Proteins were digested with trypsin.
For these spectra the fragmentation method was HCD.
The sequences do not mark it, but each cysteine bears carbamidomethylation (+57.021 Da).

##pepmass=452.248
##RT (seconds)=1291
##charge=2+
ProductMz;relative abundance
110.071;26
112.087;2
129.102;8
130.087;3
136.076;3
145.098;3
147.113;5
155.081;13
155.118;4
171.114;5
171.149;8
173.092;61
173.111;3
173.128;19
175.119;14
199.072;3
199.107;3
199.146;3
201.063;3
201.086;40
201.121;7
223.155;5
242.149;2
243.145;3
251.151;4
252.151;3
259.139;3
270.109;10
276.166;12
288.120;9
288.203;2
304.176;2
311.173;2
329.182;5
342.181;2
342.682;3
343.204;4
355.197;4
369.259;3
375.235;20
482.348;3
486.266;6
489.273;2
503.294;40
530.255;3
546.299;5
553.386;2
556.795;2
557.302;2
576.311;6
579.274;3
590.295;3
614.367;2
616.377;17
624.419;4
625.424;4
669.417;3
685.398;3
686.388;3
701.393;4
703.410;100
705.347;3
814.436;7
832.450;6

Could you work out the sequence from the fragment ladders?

For the precursor at m/z 452.248 in charge state 2+, the neutral mass is 902.481 Da.

Series: y; read from: C-terminus; start: water plus a proton (19.018):
y1 175.119: +156.101 = R
y2 276.166: +101.047 = T
y3 375.235: +99.069 = V
y4 503.294: +128.059 = Q
y5 616.377: +113.083 = L/I
y6 703.410: +87.033 = S
y7 832.450: +129.040 = E
From the final y ion to the full peptide (MH+): 71.04 = A

From a start of one proton (1.007), the b ions read from the N-terminal end:
b2 201.086: +200.079 = a gap (could be A + E, in either order)
b3 288.120: +87.034 = S

AESLQVTR matches; calculated mass 902.482 Da. The steps do not tell L from I, so the letters chosen there are not shown by the ladders.

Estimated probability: 0.99
Annotation: y1 = 175.119 | y2 = 276.166 | y3 = 375.235 | y4 = 503.294 | y4++ = 252.151 | y5 = 616.377 | y6 = 703.410 | y7 = 832.450 | b2 = 201.086 | b3 = 288.120 | y2-NH3 = 259.139 | y4-NH3 = 486.266 | y4-H2O++ = 243.145 | y6-H2O = 685.398 | y6-NH3 = 686.388 | y6-H2O++ = 343.204 | y7-H2O = 814.436 | b3-H2O = 270.109 | a2 = 173.092 | internal SL-CO = 173.128 | internal SL = 201.121 | internal LQ = 242.149 | internal SLQ-H2O = 311.173 | internal SLQ = 329.182 | immonium R-NH3 = 112.087